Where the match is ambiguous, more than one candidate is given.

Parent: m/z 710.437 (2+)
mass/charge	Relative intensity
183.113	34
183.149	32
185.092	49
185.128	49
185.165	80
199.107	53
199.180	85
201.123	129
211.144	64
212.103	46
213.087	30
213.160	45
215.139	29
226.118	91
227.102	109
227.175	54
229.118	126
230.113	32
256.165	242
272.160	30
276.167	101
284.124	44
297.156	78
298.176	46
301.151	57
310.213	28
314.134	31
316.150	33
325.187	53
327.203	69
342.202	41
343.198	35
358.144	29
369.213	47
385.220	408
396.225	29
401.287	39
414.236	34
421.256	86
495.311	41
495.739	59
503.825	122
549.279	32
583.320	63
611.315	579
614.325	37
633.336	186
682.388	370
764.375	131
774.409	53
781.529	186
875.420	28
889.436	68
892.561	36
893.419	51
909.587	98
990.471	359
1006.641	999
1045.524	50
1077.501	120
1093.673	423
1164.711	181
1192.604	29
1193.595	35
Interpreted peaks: y3 +LLR (401.287), y7 (781.529), y8 +Q (909.587), y9 +P (1006.641), y9(2+) (503.825), y10 +S (1093.673), y11 +A (1164.711), b3 +AAL (256.165), b4 +A (327.203), b5 +S (414.236), y8-NH3 (892.561), y9-NH3(2+) (495.311), b5-H2O (396.225), int LAS (272.160), int PQA (297.156), int PIV (310.213), int ALAS (343.198), int LASP (369.213)
Leading candidate: AALASPQAPIVLLR - 90%
Calculated mass: 1418.8609 Da; Backbone bonds with an ion: 6 of 13; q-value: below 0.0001; Protein match: Carbamoyltransferase (hypF, Q8KBJ0); Protein positions: 288-301; Protein's organism: Chlorobaculum tepidum; Stretches of unproven order: A1-L3, A8-V11, L12-R14

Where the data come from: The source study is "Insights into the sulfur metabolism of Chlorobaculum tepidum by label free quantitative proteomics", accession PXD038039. Sample from Chlorobaculum tepidum TLS. Sample details: material: whole cell lysate; time: 40 hours post incubation. Protease used: trypsin. Spectra were acquired by HCD fragmentation.